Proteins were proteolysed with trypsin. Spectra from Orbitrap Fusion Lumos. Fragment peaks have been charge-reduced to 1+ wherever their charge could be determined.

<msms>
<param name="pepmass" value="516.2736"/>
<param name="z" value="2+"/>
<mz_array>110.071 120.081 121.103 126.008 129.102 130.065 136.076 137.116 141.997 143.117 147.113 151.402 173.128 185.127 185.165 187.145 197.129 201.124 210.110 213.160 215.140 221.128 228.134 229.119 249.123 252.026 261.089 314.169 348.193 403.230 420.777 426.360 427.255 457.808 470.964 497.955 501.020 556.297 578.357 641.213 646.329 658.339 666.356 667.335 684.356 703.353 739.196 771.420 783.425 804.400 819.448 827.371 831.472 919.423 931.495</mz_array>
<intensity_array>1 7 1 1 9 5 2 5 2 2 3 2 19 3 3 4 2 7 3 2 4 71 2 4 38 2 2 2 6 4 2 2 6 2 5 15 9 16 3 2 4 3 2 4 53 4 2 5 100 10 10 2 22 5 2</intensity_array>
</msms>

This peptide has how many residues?
8 residues long.

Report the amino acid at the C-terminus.
Arginine (R).

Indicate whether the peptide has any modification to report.
Yes, it has a heavy SILAC label on R8.

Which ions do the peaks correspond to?
185.127 y1; 314.169 y2; 427.255 y3; 556.297 y4; 684.356 y5; 783.425 y6; 249.123 b2; 348.193 b3; 667.335 y5-NH3; 221.128 a2; 228.134 int. VQ; 120.081 immonium F

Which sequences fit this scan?
TFVQELER[Label:13C(6)15N(4)], 99%